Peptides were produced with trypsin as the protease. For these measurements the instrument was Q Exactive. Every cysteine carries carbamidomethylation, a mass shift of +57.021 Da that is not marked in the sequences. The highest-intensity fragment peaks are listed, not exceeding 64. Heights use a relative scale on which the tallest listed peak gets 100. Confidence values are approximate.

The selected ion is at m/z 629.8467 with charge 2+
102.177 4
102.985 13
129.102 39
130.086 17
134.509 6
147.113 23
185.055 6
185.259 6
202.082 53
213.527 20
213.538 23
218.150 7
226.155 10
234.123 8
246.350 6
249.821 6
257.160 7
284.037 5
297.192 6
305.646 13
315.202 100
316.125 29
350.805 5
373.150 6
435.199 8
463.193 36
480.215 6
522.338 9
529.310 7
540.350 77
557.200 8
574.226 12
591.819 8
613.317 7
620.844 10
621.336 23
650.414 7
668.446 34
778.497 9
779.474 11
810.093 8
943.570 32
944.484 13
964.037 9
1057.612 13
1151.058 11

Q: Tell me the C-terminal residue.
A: K (lysine).

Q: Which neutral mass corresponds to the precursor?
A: 1257.679 Da, found by subtracting 1.00728 from the m/z and multiplying the difference by 2.

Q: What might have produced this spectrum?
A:
  SNNFQKPKPAK: confident, 99%

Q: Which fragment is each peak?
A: {"y(1)+ +K": 147.113, "y(2)+ +A": 218.150, "y(3)+ +P": 315.202, "y(5)+ +PK": 540.350, "y(6)+ +K": 668.446, "y(8)+ +FQ": 943.570, "y(9)+ +N": 1057.612, "y(9)++": 529.310, "b(2)+ +SN": 202.082, "b(3)+ +N": 316.125, "b(4)+ +F": 463.193, "b(8)+": 944.484, "y(1)-H2O+": 129.102, "y(1)-NH3+": 130.086, "y(3)-H2O+": 297.192, "y(7)-NH3+": 779.474, "b(2)-NH3+": 185.055, "b(5)-NH3+": 574.226, "a(4)+": 435.199, "precursor-H2O++": 620.844, "precursor-NH3++": 621.336, "internal-KP": 226.155, "internal-QK": 257.160}

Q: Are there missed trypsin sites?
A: Zero missed sites.

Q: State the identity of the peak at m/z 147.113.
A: You are looking at y(1)+ at m/z 147.113, which corresponds to the last residue (K), charge 1+.

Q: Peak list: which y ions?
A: y1, y2, y3, y5, y6, y8 and y9.

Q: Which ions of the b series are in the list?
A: b2, b3, b4 and b8.